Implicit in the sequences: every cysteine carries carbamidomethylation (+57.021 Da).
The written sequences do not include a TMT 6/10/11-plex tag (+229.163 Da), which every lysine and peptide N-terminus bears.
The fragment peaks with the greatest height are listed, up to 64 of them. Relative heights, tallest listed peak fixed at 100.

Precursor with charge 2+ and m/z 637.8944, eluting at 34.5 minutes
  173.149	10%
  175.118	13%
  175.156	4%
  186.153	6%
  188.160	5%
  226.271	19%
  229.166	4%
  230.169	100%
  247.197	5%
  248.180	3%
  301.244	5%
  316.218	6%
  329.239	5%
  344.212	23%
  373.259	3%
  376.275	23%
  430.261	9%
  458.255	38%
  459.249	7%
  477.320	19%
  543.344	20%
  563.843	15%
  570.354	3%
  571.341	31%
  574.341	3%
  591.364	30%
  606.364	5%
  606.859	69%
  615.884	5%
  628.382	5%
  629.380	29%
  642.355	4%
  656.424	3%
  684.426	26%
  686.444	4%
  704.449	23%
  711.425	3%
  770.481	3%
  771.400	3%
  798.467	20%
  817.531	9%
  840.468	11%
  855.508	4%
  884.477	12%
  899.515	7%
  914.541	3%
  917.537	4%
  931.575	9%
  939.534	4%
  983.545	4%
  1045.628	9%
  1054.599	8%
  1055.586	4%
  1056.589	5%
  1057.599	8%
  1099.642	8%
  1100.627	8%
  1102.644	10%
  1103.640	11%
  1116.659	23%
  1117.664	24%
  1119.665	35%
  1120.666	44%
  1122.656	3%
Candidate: NNLLNTK
Chance of being right: 0.99
Close rivals: none in contention
Modifications: only the fixed ones; Explained intensity: 50%; From protein: Protein SCAF11 (SCAF11, Q99590); Protein positions: 670-676; Protein's organism: Homo sapiens; Observed mass: 1273.774 Da
Peak assignments: 230.169 (cleaved tag), 316.218 (a1), 344.212 (b1), 376.275 (y1), 430.261 (a2), 458.255 (b2), 477.320 (y2), 543.344 (a3), 571.341 (b3), 574.341 (y3-NH3), 591.364 (y3), 629.380 (precursor-NH3++), 656.424 (a4), 684.426 (b4), 686.444 (y4-H2O), 704.449 (y4), 798.467 (b5), 817.531 (y5), 899.515 (b6), 914.541 (y6-NH3), 931.575 (y6)

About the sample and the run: The sample material stems from Homo sapiens. Recorded for this sample: strain: SaOS-2; material: osteosarcoma cells; tmt mix: MST4 overexpression and empty vector control, three replicates each. The sample was digested using trypsin. Acquisition: HCD on Orbitrap Fusion.